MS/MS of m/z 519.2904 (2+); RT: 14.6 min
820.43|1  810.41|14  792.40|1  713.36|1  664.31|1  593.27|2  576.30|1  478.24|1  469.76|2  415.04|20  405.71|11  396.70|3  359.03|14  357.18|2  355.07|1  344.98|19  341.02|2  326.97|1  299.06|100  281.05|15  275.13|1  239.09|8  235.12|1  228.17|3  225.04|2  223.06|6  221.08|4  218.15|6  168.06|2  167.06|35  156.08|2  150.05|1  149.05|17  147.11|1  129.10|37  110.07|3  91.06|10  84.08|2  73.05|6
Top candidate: VKPHDKDAK - probable
Precursor error: -0.3 ppm
Bond coverage: 6 of 8
Protein match: Serine/threonine-protein phosphatase 5 (PPP5C, P53041)
Neutral mass: 1036.566 Da
Residues whose order the peaks leave open: D5-D7
Interpreted peaks: 84.08: imm K-17; 110.07: imm H; 129.10: y1-18; 147.11: y1; 218.15: y2; 228.17: b2; 357.18: y6^2; 396.70: y7-18^2; 405.71: y7^2; 469.76: y8^2; 576.30: y5; 713.36: y6; 792.40: y7-18; 810.41: y7; 820.43: b7

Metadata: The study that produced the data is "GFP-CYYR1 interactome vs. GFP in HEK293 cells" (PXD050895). organism=Homo sapiens. Digest: trypsin. How were the spectra acquired? On Q Exactive HF-X, using HCD.